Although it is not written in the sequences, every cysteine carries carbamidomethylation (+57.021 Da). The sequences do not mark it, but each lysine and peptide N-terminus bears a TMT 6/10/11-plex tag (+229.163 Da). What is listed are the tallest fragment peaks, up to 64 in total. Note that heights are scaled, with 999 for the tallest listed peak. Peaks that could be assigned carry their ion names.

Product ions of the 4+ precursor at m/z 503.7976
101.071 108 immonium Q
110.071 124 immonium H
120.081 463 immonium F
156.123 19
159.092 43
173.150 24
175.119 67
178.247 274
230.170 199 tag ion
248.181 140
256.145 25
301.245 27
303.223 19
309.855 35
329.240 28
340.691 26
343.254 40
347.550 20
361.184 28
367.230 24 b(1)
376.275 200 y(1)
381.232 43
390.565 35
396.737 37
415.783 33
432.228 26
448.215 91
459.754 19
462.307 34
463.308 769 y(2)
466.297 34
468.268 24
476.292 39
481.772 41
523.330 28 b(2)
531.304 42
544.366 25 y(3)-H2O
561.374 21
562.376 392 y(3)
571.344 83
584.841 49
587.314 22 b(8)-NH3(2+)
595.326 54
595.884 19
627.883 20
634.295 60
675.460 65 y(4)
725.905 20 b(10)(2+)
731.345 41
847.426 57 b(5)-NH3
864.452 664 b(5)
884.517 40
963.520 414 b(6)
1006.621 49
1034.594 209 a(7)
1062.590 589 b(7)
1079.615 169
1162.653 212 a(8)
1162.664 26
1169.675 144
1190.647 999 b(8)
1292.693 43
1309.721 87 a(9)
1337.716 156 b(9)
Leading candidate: HRPEDVVQFLVSK
Confidence: almost certain, 99%
Monoisotopic mass: 2011.1620 Da | Error: -0.4 ppm | Matched intensity: 73% | Protein match: HCLS1-binding protein 3 (HS1BP3, Q53T59) | Measured neutral mass: 2011.161 Da

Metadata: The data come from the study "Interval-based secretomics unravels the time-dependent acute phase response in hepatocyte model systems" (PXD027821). Taxonomy: Homo sapiens. The digestion used trypsin. Recorded on Q Exactive.